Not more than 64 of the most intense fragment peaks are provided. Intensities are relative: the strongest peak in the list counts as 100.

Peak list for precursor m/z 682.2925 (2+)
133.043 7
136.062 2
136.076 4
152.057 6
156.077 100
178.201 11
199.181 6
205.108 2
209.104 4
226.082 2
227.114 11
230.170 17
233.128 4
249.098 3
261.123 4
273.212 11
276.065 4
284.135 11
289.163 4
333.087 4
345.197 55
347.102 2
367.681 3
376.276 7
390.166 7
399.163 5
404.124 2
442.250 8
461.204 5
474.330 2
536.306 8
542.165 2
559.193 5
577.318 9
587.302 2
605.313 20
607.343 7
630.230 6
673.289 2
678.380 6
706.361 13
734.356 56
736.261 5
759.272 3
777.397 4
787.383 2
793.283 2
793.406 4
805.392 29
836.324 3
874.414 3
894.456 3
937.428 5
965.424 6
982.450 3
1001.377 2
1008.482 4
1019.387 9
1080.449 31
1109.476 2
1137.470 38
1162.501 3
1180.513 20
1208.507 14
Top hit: [TMT6plex]-DPYEAC[Carbamidomethyl]DGAH
Chance of being right: 99%
Could also be: none found
Precursor error: -0.6 ppm
Intensity explained: 84%
Bonds covered: 9 of 9
From protein: UDP-glucose 6-dehydrogenase (Ugdh, O70475)
Location: 400-409
Observed mass: 1362.570 Da
Order not fixed by the main ion series: none
Marked peaks:
133.043 7 Imm-C(cam)
136.062 2 n/a
136.076 4 Imm-Y
152.057 6 n/a
156.077 100 y1+
178.201 11 n/a
199.181 6 n/a
205.108 2 n/a
209.104 4 y2-H2O+
226.082 2 n/a
227.114 11 y2+
230.170 17 cleaved tag
233.128 4 internal PY-CO
249.098 3 n/a
261.123 4 internal PY
273.212 11 n/a
276.065 4 internal C[Carbamidomethyl]D
284.135 11 y3+
289.163 4 n/a
333.087 4 internal C[Carbamidomethyl]DG
345.197 55 b1+
347.102 2 internal AC[Carbamidomethyl]D
367.681 3 n/a
376.276 7 n/a
390.166 7 internal PYE
399.163 5 y4+
404.124 2 internal AC[Carbamidomethyl]DG
442.250 8 b2+
461.204 5 internal PYEA
474.330 2 n/a
536.306 8 n/a
542.165 2 n/a
559.193 5 y5+
577.318 9 a3+
587.302 2 b3-H2O+
605.313 20 b3+
607.343 7 n/a
630.230 6 y6+
673.289 2 precursor-H2O++
678.380 6 n/a
706.361 13 a4+
734.356 56 b4+
736.261 5 internal PYEAC[Carbamidomethyl]D
759.272 3 y7+
777.397 4 a5+
787.383 2 b5-H2O+
793.283 2 n/a
793.406 4 n/a
805.392 29 b5+
836.324 3 n/a
874.414 3 n/a
894.456 3 n/a
937.428 5 a6+
965.424 6 b6+
982.450 3 n/a
1001.377 2 y9-H2O+
1008.482 4 n/a
1019.387 9 y9+
1080.449 31 b7+
1109.476 2 a8+
1137.470 38 b8+
1162.501 3 n/a
1180.513 20 a9+
1208.507 14 b9+

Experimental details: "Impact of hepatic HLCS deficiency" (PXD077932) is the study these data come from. The sample was taken from Mus musculus. Conditions of this sample: run type: fraction series; material: liver; genotype: Hlcs floxed; time: 24 h fasted; tmt mix: eGFP-injected control and iCre-injected Hlcs liver knockout; fraction: 19. The sample was digested using trypsin. How were the spectra acquired? On Orbitrap Fusion Lumos, using HCD.